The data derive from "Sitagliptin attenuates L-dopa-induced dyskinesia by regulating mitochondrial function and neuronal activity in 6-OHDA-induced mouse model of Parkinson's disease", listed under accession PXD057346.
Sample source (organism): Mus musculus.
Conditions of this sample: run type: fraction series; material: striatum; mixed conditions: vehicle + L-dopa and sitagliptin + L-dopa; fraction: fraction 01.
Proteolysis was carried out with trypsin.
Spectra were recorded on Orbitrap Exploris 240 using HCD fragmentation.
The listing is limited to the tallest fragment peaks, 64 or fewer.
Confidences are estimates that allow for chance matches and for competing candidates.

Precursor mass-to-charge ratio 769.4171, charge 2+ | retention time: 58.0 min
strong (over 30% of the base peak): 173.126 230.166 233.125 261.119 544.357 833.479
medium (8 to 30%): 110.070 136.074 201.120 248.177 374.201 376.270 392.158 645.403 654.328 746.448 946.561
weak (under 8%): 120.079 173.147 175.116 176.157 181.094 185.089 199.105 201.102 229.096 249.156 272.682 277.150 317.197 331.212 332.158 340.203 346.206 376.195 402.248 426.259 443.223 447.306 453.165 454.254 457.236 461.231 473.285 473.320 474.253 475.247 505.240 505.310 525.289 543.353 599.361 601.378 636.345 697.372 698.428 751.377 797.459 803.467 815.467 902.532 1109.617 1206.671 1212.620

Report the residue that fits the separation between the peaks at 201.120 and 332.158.
The interval measures 131.038 and matches methionine (M), residue mass 131.040.

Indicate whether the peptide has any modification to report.
Yes, this peptide has a TMT 6/10/11-plex tag on K12.

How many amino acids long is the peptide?
Residue count: 12.

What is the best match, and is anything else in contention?
* TVMPYISTTPAK[TMT6plex] (99%)

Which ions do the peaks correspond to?
immonium Y at 136.07; a2 at 173.13; TP-H2O internal at 181.09; TP internal at 199.11; MP-CO internal at 201.10; b2 at 201.12; MP internal at 229.10; whole tag at 230.17; PY-CO internal at 233.13; YI-CO internal at 249.16; PY internal at 261.12; YI internal at 277.15; b3 at 332.16; PYI internal at 374.20; y1 at 376.27; MPY internal at 392.16; y2 at 447.31; PYIS internal at 461.23; MPYI internal at 505.24; y3 at 544.36; y4 at 645.40; y5 at 746.45; y6-H2O at 815.47; y6 at 833.48; y7 at 946.56; y8 at 1109.62; y9 at 1206.67

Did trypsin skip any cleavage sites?
No site was missed.